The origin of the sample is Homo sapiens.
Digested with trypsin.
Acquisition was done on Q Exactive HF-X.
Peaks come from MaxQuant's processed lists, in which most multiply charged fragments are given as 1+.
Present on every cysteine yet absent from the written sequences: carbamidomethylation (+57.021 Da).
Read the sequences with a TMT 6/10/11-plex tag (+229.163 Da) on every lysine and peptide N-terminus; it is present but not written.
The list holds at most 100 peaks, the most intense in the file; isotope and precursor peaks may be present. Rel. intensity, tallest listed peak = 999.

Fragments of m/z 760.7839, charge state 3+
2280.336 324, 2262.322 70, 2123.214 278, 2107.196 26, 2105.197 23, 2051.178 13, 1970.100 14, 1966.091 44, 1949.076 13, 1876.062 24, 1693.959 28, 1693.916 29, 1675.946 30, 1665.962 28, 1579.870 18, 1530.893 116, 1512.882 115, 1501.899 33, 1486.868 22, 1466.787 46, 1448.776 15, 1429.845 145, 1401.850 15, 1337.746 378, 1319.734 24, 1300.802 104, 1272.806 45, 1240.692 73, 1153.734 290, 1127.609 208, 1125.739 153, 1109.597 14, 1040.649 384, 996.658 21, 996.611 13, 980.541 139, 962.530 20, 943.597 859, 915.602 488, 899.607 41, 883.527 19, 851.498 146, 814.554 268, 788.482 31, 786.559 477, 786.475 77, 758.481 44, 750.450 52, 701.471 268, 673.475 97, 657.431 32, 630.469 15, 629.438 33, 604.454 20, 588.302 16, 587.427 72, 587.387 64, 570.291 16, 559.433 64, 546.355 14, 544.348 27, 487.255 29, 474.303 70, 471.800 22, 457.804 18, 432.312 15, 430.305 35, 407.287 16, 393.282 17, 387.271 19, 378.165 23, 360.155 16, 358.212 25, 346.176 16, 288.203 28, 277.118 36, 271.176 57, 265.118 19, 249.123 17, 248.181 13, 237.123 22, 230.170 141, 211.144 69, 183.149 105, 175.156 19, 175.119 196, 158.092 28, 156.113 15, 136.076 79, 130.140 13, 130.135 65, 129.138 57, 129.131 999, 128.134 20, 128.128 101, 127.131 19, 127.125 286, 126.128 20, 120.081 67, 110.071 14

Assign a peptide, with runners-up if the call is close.
KNLEPLFETYLSVLR, 0.99

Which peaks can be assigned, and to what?
129.13 reporter, 943.60 b4, 915.60 a4, 786.56 a3, 1040.65 b5, 1337.75 y11, 2280.34 prec, 1153.73 b6, 127.13 reporter, 701.47 b2, 814.55 b3, 1127.61 y9, 175.12 y1, 1125.74 a6, 851.50 y7, 1429.85 b8, 230.17 cleaved tag, 980.54 y8, 1530.89 b9, 1512.88 b9-H2O, 183.15 internal PL-CO, 1300.80 b7, 128.13 reporter, 673.48 a2, 136.08 Y immonium, 1240.69 y10, 587.43 b1, 474.30 y4, 211.14 internal PL, 120.08 F immonium, 130.14 reporter, 559.43 a1, 587.39 y5, 271.18 y2-NH3, 129.14 reporter, 750.45 y6, 1466.79 y12, 1272.81 a7, 277.12 internal FE, 1675.95 b10-H2O, 487.26 internal EPLF, 1693.92 y14, 158.09 y1-NH3, 288.20 y2, 1693.96 b10, 1665.96 a10, 358.21 internal PLF, 1319.73 y11-H2O, 1876.06 b12-H2O, 378.17 internal FET, 237.12 internal TY-CO, 962.53 y8-H2O, 126.13 reporter, 128.13 reporter, 387.27 y3, 127.13 reporter, 265.12 internal TY, 1579.87 y13, 249.12 internal FE-CO, 360.16 internal FET-H2O, 588.30 internal PLFET, 1448.78 y12-H2O, 1401.85 a8, 1109.60 y9-H2O, 130.14 reporter

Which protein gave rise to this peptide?
Keratin, type II cytoskeletal 4 (KRT4, P19013), residues 182 to 196.

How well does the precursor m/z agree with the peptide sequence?
The deviation from the calculated m/z of 760.7838 is +0.2 ppm.

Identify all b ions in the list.
b1, b2, b3, b4, b5, b6, b7, b8, b9 and b10.

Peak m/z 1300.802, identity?
At m/z 1300.802 the ion is b7, which denotes the first 7 residues (KNLEPLF), charge 1+.